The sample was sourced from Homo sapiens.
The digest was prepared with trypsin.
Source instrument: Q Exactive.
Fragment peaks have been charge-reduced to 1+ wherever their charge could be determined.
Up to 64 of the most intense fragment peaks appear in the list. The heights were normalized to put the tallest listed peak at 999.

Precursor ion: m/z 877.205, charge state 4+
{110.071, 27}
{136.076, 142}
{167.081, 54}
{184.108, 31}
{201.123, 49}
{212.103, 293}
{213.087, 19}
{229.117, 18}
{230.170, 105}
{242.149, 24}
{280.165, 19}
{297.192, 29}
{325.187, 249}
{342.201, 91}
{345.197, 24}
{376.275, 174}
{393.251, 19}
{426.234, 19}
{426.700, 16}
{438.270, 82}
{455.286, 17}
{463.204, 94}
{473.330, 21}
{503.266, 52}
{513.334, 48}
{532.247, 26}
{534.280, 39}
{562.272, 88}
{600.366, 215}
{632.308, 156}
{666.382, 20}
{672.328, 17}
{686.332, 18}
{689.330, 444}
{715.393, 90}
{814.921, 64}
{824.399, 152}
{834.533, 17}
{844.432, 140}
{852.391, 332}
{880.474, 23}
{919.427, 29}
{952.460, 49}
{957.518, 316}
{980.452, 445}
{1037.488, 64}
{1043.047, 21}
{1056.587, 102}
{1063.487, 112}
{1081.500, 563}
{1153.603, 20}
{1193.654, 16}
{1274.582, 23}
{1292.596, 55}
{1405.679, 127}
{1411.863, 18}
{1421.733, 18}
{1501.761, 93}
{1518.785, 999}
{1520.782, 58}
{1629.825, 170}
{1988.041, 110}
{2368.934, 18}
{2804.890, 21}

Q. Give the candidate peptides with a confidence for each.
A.
* [TMT6plex]-DTGEGYQTPNIILDIQPGGNHVIEDSHK[TMT6plex], confident, 99%

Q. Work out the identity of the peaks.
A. 376.275 -> y1 | 513.334 -> y2 | 600.366 -> y3 | 715.393 -> y4 | 844.432 -> y5 | 957.518 -> y6 | 1056.587 -> y7 | 1193.654 -> y8 | 1421.733 -> y11 | 880.474 -> y14²⁺ | 345.197 -> b1 | 503.266 -> b3 | 632.308 -> b4 | 689.330 -> b5 | 852.391 -> b6 | 980.452 -> b7 | 1081.500 -> b8 | 1292.596 -> b10 | 1405.679 -> b11 | 1629.825 -> y13-NH3 | 814.921 -> y13-H2O²⁺ | 1063.487 -> b8-H2O | 1274.582 -> b10-H2O | 824.399 -> a6 | 952.460 -> a7 | 184.108 -> internal PN-CO | 201.123 -> internal LD-CO | 212.103 -> internal PN | 229.117 -> internal LD | 242.149 -> internal IQ | 325.187 -> internal PNI | 342.201 -> internal ILD | 426.234 -> internal TPNI | 438.270 -> internal PNII | 455.286 -> internal IILD | 463.204 -> internal PGGNH | 562.272 -> internal PGGNHV | 666.382 -> internal PNIILD | 110.071 -> imm H | 136.076 -> imm Y | 230.170 -> cleaved tag

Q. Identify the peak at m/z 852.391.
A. The signal at m/z 852.391 is annotated b6: the first 6 residues (DTGEGY), charge 1+.

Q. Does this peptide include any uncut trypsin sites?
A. None were missed.